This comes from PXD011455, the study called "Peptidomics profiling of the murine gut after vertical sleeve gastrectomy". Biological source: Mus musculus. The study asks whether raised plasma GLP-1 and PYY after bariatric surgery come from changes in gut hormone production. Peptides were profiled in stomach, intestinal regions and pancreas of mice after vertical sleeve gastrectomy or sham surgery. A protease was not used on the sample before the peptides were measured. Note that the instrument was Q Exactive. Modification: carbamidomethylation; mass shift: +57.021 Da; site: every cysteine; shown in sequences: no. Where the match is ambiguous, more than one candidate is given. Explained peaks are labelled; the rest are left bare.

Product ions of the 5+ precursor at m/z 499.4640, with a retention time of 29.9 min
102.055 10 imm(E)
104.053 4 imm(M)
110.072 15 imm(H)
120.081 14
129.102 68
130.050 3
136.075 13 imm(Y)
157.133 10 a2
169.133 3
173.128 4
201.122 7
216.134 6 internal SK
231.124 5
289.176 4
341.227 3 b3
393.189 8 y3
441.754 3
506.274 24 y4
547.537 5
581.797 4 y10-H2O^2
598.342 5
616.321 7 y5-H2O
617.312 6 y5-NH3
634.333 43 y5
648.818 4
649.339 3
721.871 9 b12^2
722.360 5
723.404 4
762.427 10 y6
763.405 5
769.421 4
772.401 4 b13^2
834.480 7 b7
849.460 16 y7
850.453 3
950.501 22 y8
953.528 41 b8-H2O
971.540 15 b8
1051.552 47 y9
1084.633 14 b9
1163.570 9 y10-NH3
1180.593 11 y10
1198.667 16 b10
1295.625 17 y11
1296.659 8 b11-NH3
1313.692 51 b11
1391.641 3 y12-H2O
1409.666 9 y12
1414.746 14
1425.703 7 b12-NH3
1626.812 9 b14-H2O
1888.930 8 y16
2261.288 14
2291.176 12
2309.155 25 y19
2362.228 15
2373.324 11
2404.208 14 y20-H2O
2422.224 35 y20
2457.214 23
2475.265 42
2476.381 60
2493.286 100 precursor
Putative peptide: ALRYTTKHLNDETTSKQIRSM
Estimated probability: 0.99
Modifications: none
Monoisotopic mass: 2492.2806 Da
Error: +1.2 ppm
Share of listed intensity explained: 66%
Bond coverage: 16 of 20
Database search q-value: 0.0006
Protein: CYFIP-related Rac1 interactor B (Cyrib, Q921M7)
Residues: 302-322
Species: Mus musculus
Neutral mass: 2492.284 Da